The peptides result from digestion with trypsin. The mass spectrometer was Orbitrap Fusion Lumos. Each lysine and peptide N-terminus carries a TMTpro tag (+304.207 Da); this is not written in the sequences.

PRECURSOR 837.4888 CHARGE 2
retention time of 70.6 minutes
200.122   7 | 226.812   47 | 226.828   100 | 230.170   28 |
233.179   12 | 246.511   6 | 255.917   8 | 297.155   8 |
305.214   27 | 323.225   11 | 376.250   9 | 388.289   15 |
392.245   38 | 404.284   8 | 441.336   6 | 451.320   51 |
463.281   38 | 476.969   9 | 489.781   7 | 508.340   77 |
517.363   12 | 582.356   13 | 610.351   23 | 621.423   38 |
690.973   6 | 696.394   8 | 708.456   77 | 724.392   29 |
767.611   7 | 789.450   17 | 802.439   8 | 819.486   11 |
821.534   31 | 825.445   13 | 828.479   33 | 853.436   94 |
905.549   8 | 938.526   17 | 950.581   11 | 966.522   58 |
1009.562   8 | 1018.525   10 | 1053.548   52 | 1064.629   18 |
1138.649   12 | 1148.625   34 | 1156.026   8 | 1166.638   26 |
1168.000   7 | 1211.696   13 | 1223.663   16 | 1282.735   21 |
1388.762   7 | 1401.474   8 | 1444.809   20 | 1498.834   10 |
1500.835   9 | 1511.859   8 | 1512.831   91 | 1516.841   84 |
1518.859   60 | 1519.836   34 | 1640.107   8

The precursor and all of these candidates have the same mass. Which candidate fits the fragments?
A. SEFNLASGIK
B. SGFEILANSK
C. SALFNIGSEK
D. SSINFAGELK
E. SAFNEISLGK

The peptide is SAFNEISLGK (E). The counts of b and y ions that match are 8 for A, 4 for B, 7 for C, 4 for D and 18 for E.

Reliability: very high
Fragment matches: 451.32 y1, 508.34 y2, 621.42 y3, 708.46 y4, 821.53 y5, 950.58 y6, 1064.63 y7, 1211.70 y8, 1282.74 y9, 392.25 b1, 463.28 b2, 610.35 b3, 724.39 b4, 853.44 b5, 966.52 b6, 1053.55 b7, 1166.64 b8, 1223.66 b9, 1148.63 b8-H2O, 582.36 a3, 696.39 a4, 825.45 a5, 938.53 a6, 828.48 precursor-H2O^2, 305.21 intact tag